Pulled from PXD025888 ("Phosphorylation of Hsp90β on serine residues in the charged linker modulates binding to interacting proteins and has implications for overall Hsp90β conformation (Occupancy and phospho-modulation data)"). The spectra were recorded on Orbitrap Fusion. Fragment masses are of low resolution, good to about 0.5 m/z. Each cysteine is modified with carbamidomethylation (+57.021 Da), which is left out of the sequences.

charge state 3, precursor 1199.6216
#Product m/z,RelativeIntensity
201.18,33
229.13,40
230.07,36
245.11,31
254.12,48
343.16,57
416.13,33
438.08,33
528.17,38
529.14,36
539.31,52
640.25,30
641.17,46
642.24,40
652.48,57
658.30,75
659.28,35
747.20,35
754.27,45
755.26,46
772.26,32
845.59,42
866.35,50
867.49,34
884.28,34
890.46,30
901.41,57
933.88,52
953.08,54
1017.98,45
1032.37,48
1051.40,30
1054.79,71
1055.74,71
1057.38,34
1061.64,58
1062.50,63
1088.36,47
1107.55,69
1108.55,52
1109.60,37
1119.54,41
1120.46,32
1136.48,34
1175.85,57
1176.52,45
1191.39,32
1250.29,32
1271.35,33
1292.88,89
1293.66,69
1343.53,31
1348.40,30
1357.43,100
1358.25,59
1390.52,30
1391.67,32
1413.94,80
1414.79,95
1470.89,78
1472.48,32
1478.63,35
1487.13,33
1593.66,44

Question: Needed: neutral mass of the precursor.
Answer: From (m/z − 1.00728) × 3 we get 3595.843 Da.

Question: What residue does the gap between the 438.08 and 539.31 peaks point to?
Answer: With a residue mass of 101.05, threonine (T) matches the gap of 101.23.

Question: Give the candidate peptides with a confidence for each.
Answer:
1. IDNADELLESFLEGFHDESTQVQLTLLTAIVK[Label:13C(6)15N(2)] - firm, 99%

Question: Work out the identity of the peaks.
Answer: 1357.43 = y24(2+) | 1292.88 = y23(2+) | 1413.94 = y25(2+) | 658.30 = b6 | 1054.79 = y19(2+) | 1107.55 = y10 | 652.48 = y6 | 1175.85 = y21(2+) | 343.16 = b3 | 539.31 = y5 | 1108.55 = y10 13C | 866.35 = y8 or b8-H2O | 254.12 = y2 | 1119.54 = y20(2+) | 229.13 = b2 | 659.28 = b6 13C | 884.28 = y16(2+) or b8 | 201.18 = a2 | 438.08 = y4 | 640.25 = b6-H2O